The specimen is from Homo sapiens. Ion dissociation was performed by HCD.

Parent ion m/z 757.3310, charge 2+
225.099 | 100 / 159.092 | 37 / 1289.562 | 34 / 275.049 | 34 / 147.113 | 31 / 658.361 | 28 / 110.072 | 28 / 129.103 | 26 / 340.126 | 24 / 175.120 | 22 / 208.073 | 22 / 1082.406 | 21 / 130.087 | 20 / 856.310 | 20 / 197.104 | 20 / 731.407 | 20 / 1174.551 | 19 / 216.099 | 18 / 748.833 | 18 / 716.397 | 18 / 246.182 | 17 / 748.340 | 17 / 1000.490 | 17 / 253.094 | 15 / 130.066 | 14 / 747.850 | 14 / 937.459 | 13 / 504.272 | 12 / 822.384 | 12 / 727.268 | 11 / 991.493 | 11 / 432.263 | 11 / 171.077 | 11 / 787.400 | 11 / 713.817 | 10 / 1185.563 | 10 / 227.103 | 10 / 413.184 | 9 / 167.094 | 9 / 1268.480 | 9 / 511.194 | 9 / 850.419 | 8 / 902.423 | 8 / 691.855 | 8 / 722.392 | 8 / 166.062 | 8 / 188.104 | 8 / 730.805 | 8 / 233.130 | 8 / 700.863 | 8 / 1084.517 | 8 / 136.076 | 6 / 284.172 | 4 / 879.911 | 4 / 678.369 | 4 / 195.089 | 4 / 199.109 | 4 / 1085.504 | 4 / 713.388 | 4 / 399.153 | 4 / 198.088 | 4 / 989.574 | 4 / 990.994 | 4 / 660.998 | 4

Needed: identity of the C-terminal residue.
That is lysine (K).

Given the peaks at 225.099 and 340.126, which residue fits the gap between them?
The step is 115.027; aspartate (D) has residue mass 115.027 and matches it.

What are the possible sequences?
SHDGNTDEPEWVK (99%)

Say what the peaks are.
110.072: immonium H, 129.103: y1-H2O, 130.087: y1-NH3, 147.113: y1, 159.092: immonium W, 188.104: int. NT-CO, 197.104: a2, 198.088: int. NT-H2O, 199.109: int. EP-CO, 216.099: int. NT, 225.099: b2, 227.103: int. EP, 246.182: y2, 253.094: int. HD, 340.126: b3, 413.184: int. PEW, 432.263: y3, 511.194: b5, 658.361: y5, 713.817: y12++, 727.268: b7, 787.400: y6, 856.310: b8, 902.423: y7, 1082.406: b10, 1174.551: y10, 1268.480: b11, 1289.562: y11

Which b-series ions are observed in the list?
b2, b3, b5, b7, b8, b10 and b11.

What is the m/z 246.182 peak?
m/z 246.182 is assigned as y2, that is, the last 2 residues (VK), charge 1+.

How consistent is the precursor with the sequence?
The theoretical value, m/z 757.3313, yields a relative error of -0.4 ppm.

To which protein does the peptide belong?
Calumenin (CALU, O43852), residues 219 to 231.